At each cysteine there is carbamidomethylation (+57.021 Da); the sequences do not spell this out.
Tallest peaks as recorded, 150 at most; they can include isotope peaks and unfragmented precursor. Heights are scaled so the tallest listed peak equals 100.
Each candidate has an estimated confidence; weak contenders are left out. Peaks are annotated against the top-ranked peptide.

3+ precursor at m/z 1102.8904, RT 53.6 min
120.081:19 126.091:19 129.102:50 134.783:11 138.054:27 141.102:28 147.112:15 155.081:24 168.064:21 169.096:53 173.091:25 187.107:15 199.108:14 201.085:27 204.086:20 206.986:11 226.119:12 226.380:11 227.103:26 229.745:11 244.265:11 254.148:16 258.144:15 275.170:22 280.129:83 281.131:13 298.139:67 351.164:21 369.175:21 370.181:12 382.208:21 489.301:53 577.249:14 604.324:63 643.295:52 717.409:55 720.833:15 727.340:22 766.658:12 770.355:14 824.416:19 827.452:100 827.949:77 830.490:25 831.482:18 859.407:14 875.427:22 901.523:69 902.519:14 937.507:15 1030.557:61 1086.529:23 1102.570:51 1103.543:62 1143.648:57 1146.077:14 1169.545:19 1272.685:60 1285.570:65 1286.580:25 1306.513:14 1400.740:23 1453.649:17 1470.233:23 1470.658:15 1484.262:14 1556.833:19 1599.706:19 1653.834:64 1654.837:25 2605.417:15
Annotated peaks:
  147.112 y1 +K
  275.170 y2 +Q
  489.301 y4 +TI
  604.324 y5 +D
  717.409 y6 +I
  830.490 y7 +L
  901.523 y8 +A
  1030.557 y9 +E
  1143.648 y10 +L
  1272.685 y11 +E
  1400.740 y12 +Q
  1556.833 y14 +GV
  827.452 y15++ +P
  201.085 b2 +EA
  298.139 b3 +P
  369.175 b4 +A
  129.102 y1-H2O
  258.144 y2-NH3
  280.129 b3-H2O
  351.164 b4-H2O
  577.249 b6-H2O
  173.091 a2
  141.102 internal AP-CO
  155.081 internal PG
  169.096 internal AP
  199.108 internal PE-CO
  227.103 internal PE
  254.148 internal PGV
  382.208 internal PGVQ
  126.091 imm. K(ac)-NH3
  281.131 b3-H2O isotope
  370.181 b4 isotope
  827.949 y15++ isotope
  902.519 y8 isotope
Best match: EAPAPEAESKQTEK[+42.0106]DPGVQELEALIDTIQK (uncertain, 60%); else EAPAPEAESK[+42.0106]QTEKDPGVQELEALIDTIQK (uncertain, 40%)
Precursor neutral mass: 3305.649 Da

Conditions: Organism(s): Homo sapiens. Sample details: material: ejaculated spermatozoa. The peptides come from proteins digested with trypsin. Dissociation method: HCD.